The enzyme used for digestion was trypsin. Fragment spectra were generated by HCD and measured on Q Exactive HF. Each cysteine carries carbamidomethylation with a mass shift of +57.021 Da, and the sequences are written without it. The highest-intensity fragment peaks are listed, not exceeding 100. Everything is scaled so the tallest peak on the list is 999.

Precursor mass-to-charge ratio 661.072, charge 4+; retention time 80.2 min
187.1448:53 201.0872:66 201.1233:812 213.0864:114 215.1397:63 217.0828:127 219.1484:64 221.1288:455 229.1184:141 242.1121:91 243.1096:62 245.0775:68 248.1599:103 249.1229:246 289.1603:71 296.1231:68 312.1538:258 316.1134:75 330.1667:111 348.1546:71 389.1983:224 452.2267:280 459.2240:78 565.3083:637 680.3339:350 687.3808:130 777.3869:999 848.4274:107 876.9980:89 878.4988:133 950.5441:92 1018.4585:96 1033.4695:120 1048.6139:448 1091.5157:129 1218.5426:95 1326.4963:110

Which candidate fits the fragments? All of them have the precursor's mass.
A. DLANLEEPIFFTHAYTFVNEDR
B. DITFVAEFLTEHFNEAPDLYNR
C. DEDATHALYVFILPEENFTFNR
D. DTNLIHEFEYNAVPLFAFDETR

Answer: B (DITFVAEFLTEHFNEAPDLYNR).

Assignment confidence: 99%
Assigned peaks: 187.14 int(IT-CO) | 201.09 int(AE) | 201.12 a2 | 213.09 int(PD) | 215.14 int(IT) | 221.13 int(TF-CO) | 229.12 b2 | 249.12 int(TF) | 289.16 y2 | 312.15 b3-H2O | 330.17 b3 | 348.15 int(AEF) | 389.20 y6^2 | 452.23 y3 | 459.22 y11^3 | 565.31 y4 | 680.33 y5 | 777.39 y6 | 848.43 y7 | 1033.47 y17^2 | 1091.52 y9